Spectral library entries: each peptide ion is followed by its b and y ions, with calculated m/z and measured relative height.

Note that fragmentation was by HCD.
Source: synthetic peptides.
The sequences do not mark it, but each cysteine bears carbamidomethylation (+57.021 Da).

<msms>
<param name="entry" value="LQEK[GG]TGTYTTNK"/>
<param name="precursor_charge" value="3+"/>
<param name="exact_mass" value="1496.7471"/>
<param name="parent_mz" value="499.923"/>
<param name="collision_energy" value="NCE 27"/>
<mass_to_charge>131.081 147.113 232.129 242.150 261.156 307.169 313.661 357.693 362.203 364.185 371.193 386.203 436.727 443.219 463.251 564.288 619.307 626.314 628.810 676.328 692.839 714.378 727.362 771.400 784.384 872.447 885.431 1127.569</mass_to_charge>
<abundance>3.0 9.0 2.0 78.0 22.0 5.0 18.0 8.0 35.0 6.0 15.0 4.0 5.0 3.0 100.0 19.0 2.0 90.0 27.0 7.0 15.0 8.0 33.0 7.0 48.0 8.0 32.0 2.0</abundance>
<annotation>"y(2)++" "y(1)" "y(4)++" "b(2)" "y(2)" "b(4)++" "y(5)++" "b(5)++" "y(3)" "y(6)++" "b(3)" "b(6)++" "b(7)++" "y(8)++" "y(4)" "y(9)++" "b(10)++" "y(5)" "y(10)++" "b(11)++" "y(11)++" "b(5)" "y(6)" "b(6)" "y(7)" "b(7)" "y(8)" "y(9)"</annotation>
</msms>

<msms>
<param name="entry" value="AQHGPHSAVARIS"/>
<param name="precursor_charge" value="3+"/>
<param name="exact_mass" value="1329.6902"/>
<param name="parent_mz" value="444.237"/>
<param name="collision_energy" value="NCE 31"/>
<mass_to_charge>106.050 110.071 200.103 273.174 314.651 337.162 358.167 375.235 393.686 394.183 420.738 443.220 446.272 469.264 497.775 545.341 556.789 566.305 613.331 616.378 630.334 703.410 840.469 937.521 994.543</mass_to_charge>
<abundance>1.0 36.0 21.0 5.0 31.0 10.0 11.0 7.0 8.0 7.0 24.0 4.0 39.0 10.0 42.0 41.0 3.0 100.0 5.0 39.0 3.0 63.0 8.0 15.0 8.0</abundance>
<annotation>"y(1)" "H immonium" "b(2)" "y(5)++" "b(6)++" "b(3)" "b(7)++" "y(3)" "b(8)++" "b(4)" "y(8)++" "b(9)++" "y(4)" "y(9)++" "y(10)++" "y(5)" "b(11)++" "y(11)++" "b(12)++" "y(6)" "y(12)++" "y(7)" "y(8)" "y(9)" "y(10)"</annotation>
</msms>

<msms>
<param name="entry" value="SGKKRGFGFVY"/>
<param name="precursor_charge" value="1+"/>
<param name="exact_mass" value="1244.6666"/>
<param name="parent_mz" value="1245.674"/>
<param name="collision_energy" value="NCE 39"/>
<mass_to_charge>145.061 273.156 281.150 401.251 557.352 614.373 761.442 818.463 845.430 965.532 973.525 1064.600</mass_to_charge>
<abundance>16.5 51.6 17.5 60.8 100.0 19.6 16.5 26.8 51.6 38.1 15.5 34.0</abundance>
<annotation>"b(2)" "b(3)" "y(2)" "b(4)" "b(5)" "b(6)" "b(7)" "b(8)" "y(7)" "b(9)" "y(8)" "b(10)"</annotation>
</msms>

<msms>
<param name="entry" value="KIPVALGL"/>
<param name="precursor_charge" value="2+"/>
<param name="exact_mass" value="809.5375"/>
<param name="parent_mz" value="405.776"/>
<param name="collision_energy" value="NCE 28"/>
<mass_to_charge>132.102 189.123 242.186 302.207 311.718 339.239 340.229 373.245 438.307 472.313 509.345 569.366 622.429 679.450</mass_to_charge>
<abundance>44.0 100.0 15.0 12.0 3.0 2.0 3.0 6.0 3.0 2.0 48.0 25.0 29.0 29.0</abundance>
<annotation>"y(1)" "y(2)" "b(2)" "y(3)" "b(6)++" "b(3)" "b(7)++" "y(4)" "b(4)" "y(5)" "b(5)" "y(6)" "b(6)" "b(7)"</annotation>
</msms>

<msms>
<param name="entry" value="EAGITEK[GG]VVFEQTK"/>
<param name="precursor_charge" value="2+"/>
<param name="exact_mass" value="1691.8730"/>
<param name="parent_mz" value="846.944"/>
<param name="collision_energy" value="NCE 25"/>
<mass_to_charge>147.113 248.160 258.108 371.193 376.219 472.240 505.262 652.330 661.851 718.393 746.904 751.398 782.422 843.421 850.467 942.489 1041.557 1092.605 1188.626 1221.647 1322.695</mass_to_charge>
<abundance>9.0 11.0 27.0 13.0 14.0 9.0 34.0 62.0 42.0 9.0 32.0 54.0 17.0 11.0 44.0 17.0 22.0 38.0 10.0 41.0 100.0</abundance>
<annotation>"y(1)" "y(2)" "b(3)" "b(4)" "y(3)" "b(5)" "y(4)" "y(5)" "y(10)++" "y(11)++" "y(12)++" "y(6)" "y(13)++" "b(7)" "y(7)" "b(8)" "b(9)" "y(8)" "b(10)" "y(9)" "y(10)"</annotation>
</msms>

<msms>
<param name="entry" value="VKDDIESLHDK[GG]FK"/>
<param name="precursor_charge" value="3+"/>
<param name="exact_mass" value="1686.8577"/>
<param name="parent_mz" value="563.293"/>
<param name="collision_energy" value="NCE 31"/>
<mass_to_charge>147.113 228.171 294.181 343.198 394.706 451.248 458.225 494.764 519.267 536.319 559.285 571.309 576.780 615.828 651.346 673.341 700.351 730.854 771.383 787.383 788.405 794.902 900.467 901.489 988.521 1117.564</mass_to_charge>
<abundance>6.0 8.0 6.0 3.0 16.0 1.0 3.0 9.0 2.0 9.0 10.0 1.0 2.0 18.0 17.0 15.0 1.0 100.0 1.0 3.0 21.0 28.0 2.0 5.0 11.0 6.0</abundance>
<annotation>"y(1)" "b(2)" "y(2)" "b(3)" "y(5)++" "y(6)++" "b(4)" "y(7)++" "b(9)++" "y(3)" "y(8)++" "b(5)" "b(10)++" "y(9)++" "y(4)" "y(10)++" "b(6)" "y(11)++" "b(12)++" "b(7)" "y(5)" "y(12)++" "b(8)" "y(6)" "y(7)" "y(8)"</annotation>
</msms>

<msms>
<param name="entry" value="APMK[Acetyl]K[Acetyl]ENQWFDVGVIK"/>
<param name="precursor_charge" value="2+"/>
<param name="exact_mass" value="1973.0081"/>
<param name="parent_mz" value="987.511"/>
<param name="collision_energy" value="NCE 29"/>
<mass_to_charge>147.113 169.097 260.197 300.138 359.265 416.287 470.243 506.250 515.355 599.290 630.382 640.349 672.824 730.337 769.391 777.451 808.382 837.946 883.434 903.466 951.993 963.530 1011.493 1091.588 1197.572 1205.631 1334.674 1344.641 1459.667 1504.779 1558.736 1615.757 1674.885 1805.925</mass_to_charge>
<abundance>40.0 31.0 69.0 7.0 16.0 100.0 64.0 7.0 79.0 21.0 47.0 61.0 6.0 11.0 39.0 43.0 9.0 17.0 22.0 3.0 39.0 49.0 40.0 16.0 16.0 44.0 99.0 9.0 13.0 46.0 3.0 3.0 8.0 6.0</abundance>
<annotation>"y(1)" "b(2)" "y(2)" "b(3)" "y(3)" "y(4)" "b(4)" "b(8)++" "y(5)" "b(9)++" "y(6)" "b(5)" "b(10)++" "b(11)++" "b(6)" "y(7)" "b(13)++" "y(13)++" "b(7)" "y(14)++" "y(15)++" "y(8)" "b(8)" "y(9)" "b(9)" "y(10)" "y(11)" "b(10)" "b(11)" "y(12)" "b(12)" "b(13)" "y(13)" "y(14)"</annotation>
</msms>